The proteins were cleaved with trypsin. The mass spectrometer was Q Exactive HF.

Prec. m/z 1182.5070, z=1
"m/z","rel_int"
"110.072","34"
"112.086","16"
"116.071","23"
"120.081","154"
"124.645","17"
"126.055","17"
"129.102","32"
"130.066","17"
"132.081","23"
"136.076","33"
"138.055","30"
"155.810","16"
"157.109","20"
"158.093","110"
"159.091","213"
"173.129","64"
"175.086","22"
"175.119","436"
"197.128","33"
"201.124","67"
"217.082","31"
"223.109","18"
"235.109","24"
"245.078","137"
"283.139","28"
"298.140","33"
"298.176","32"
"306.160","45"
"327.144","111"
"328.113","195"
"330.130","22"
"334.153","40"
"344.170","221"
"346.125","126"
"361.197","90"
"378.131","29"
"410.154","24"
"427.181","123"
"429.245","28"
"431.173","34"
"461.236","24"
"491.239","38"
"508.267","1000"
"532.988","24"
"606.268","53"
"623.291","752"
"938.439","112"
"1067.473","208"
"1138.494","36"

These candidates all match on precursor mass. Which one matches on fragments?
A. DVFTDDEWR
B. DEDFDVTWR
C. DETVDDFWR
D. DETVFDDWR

DETVDDFWR, candidate C.

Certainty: 99%
Matched peaks: y1 +R = 175.119, y2 +W = 361.197, y3 +F = 508.267, y4 +D = 623.291, y7 +TVD = 938.439, y8 +E = 1067.473, b2 +DE = 245.078, b3 +T = 346.125, y1-H2O = 157.109, y4-NH3 = 606.268, b4-H2O = 427.181, a2 = 217.082, int(TV-CO) = 173.129, int(TV) = 201.124, int(FW-CO) = 306.160, int(VDD) = 330.130, int(FW) = 334.153, int(DDF) = 378.131, imm R-NH3 = 112.086, imm F = 120.081, imm W = 159.091